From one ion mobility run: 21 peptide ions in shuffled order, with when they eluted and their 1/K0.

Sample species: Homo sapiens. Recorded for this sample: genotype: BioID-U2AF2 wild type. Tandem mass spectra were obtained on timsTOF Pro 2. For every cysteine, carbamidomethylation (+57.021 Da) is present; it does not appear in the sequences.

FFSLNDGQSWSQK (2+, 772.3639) RT 67.4 min; 1/K0 = 1.049
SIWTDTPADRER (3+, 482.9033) RT 44.3 min; 1/K0 = 0.804
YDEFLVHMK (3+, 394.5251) RT 56.8 min; 1/K0 = 0.756
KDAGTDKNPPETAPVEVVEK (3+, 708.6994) RT 40.2 min; 1/K0 = 0.911
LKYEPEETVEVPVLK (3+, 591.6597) RT 66.8 min; 1/K0 = 0.920
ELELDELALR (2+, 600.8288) RT 77.3 min; 1/K0 = 0.929
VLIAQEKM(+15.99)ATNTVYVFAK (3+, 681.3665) RT 80.6 min; 1/K0 = 0.932
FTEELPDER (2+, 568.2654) RT 47.6 min; 1/K0 = 0.925
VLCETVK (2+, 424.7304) RT 55.3 min; 1/K0 = 0.789
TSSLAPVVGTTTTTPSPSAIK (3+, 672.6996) RT 63.8 min; 1/K0 = 0.972
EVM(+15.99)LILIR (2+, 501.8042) RT 71.7 min; 1/K0 = 0.873
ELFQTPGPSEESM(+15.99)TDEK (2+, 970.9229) RT 55.2 min; 1/K0 = 1.159
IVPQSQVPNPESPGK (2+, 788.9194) RT 46.1 min; 1/K0 = 1.044
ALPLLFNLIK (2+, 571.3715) RT 99.9 min; 1/K0 = 0.928
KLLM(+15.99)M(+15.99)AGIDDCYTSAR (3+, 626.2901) RT 50.0 min; 1/K0 = 0.898
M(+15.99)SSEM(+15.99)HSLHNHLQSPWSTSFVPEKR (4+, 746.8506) RT 50.6 min; 1/K0 = 1.036
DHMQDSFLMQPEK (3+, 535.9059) RT 56.8 min; 1/K0 = 0.842
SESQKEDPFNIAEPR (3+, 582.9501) RT 53.6 min; 1/K0 = 0.909
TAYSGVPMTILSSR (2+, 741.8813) RT 71.7 min; 1/K0 = 1.039
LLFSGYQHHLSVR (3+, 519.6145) RT 53.6 min; 1/K0 = 0.901
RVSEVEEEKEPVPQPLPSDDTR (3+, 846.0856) RT 47.9 min; 1/K0 = 1.029